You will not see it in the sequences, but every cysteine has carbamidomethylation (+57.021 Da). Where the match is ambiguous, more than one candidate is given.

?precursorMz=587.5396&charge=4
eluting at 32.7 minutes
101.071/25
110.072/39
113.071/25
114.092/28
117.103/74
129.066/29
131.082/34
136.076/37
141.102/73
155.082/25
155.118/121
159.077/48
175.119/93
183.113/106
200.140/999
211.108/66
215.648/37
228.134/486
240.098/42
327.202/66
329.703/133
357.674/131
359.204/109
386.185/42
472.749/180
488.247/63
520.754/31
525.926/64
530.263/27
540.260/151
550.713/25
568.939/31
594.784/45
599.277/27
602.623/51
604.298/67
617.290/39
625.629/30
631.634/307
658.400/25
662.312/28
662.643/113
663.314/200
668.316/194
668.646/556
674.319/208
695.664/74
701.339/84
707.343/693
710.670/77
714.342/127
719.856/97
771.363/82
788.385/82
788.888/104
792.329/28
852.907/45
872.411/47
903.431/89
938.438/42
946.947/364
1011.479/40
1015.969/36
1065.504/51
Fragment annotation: 175.119 (y(1)) | 215.648 (y(3) 2+) | 658.400 (y(5)) | 329.703 (y(5) 2+) | 472.749 (y(8) 2+) | 530.263 (y(9) 2+) | 594.784 (y(10) 2+) | 663.314 (y(11) 2+) | 719.856 (y(12) 2+) | 788.385 (y(13) 2+) | 525.926 (y(13) 3+) | 852.907 (y(14) 2+) | 568.939 (y(14) 3+) | 903.431 (y(15) 2+) | 602.623 (y(15) 3+) | 946.947 (y(16) 2+) | 631.634 (y(16) 3+) | 674.319 (y(17) 3+) | 707.343 (y(18) 3+) | 228.134 (b(2)) | 327.202 (b(3)) | 938.438 (y(16)-NH3 2+) | 211.108 (b(2)-NH3) | 200.140 (a(2)) | 101.071 (Q immonium) | 110.072 (H immonium) | 788.888 (y(13) 2+ isotope)
Shortlist: {"NIVQSTEHLHEDNGDVEVRR": 0.99}
Modified residues: none
Precursor mass error: -0.8 ppm
Explained intensity: 61%
Bond coverage: 14 of 19
Species: Homo sapiens
Measured neutral mass: 2346.129 Da
Stretches of unproven order: N1-I2, N13-D15, V16-E17, V18-R19

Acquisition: The sample analysed here came from Homo sapiens. Sample details: strain: U2OS; material: cells; method: Q Exactive HF; fraction: F1. The protease here was trypsin. The fragmentation method was HCD.